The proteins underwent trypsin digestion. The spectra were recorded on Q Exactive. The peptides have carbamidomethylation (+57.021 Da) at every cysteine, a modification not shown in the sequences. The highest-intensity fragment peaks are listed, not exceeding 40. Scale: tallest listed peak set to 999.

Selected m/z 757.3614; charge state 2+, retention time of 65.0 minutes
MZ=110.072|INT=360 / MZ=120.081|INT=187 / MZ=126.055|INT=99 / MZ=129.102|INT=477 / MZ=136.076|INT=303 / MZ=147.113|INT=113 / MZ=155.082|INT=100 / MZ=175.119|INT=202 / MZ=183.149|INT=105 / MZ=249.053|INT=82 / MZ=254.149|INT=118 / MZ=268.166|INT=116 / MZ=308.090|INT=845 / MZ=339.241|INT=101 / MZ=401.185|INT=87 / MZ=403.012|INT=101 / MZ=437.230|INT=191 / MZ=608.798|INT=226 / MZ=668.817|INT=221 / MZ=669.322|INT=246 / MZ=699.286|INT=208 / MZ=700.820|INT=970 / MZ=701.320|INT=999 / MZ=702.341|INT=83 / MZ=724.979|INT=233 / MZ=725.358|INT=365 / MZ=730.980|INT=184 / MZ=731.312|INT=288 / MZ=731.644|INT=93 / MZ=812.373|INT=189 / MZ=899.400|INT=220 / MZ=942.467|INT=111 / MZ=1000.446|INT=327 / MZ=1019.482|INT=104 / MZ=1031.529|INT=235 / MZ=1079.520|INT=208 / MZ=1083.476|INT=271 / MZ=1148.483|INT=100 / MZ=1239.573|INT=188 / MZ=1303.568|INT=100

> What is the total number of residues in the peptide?
It has 13 residues.

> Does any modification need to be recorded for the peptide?
Yes, the peptide carries oxidation on M5.

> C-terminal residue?
Arginine [R].

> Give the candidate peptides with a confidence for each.
LPGVM(ox)TSLSNYCR [99%]

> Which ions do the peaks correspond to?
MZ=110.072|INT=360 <unassigned> / MZ=120.081|INT=187 <unassigned> / MZ=126.055|INT=99 <unassigned> / MZ=129.102|INT=477 <unassigned> / MZ=136.076|INT=303 <immonium Y> / MZ=147.113|INT=113 <unassigned> / MZ=155.082|INT=100 <unassigned> / MZ=175.119|INT=202 <y1> / MZ=183.149|INT=105 <a2> / MZ=249.053|INT=82 <unassigned> / MZ=254.149|INT=118 <int. PGV> / MZ=268.166|INT=116 <b3> / MZ=308.090|INT=845 <unassigned> / MZ=339.241|INT=101 <unassigned> / MZ=401.185|INT=87 <int. PGVM(ox)> / MZ=403.012|INT=101 <unassigned> / MZ=437.230|INT=191 <unassigned> / MZ=608.798|INT=226 <unassigned> / MZ=668.817|INT=221 <y12-64^2> / MZ=669.322|INT=246 <y12-64^2 isotope> / MZ=699.286|INT=208 <y5> / MZ=700.820|INT=970 <y12^2> / MZ=701.320|INT=999 <y12^2 isotope> / MZ=702.341|INT=83 <b7> / MZ=724.979|INT=233 <unassigned> / MZ=725.358|INT=365 <precursor-64^2> / MZ=730.980|INT=184 <unassigned> / MZ=731.312|INT=288 <unassigned> / MZ=731.644|INT=93 <unassigned> / MZ=812.373|INT=189 <y6> / MZ=899.400|INT=220 <y7> / MZ=942.467|INT=111 <unassigned> / MZ=1000.446|INT=327 <y8> / MZ=1019.482|INT=104 <unassigned> / MZ=1031.529|INT=235 <unassigned> / MZ=1079.520|INT=208 <unassigned> / MZ=1083.476|INT=271 <unassigned> / MZ=1148.483|INT=100 <unassigned> / MZ=1239.573|INT=188 <y11-64> / MZ=1303.568|INT=100 <y11>

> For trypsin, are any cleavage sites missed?
It has none.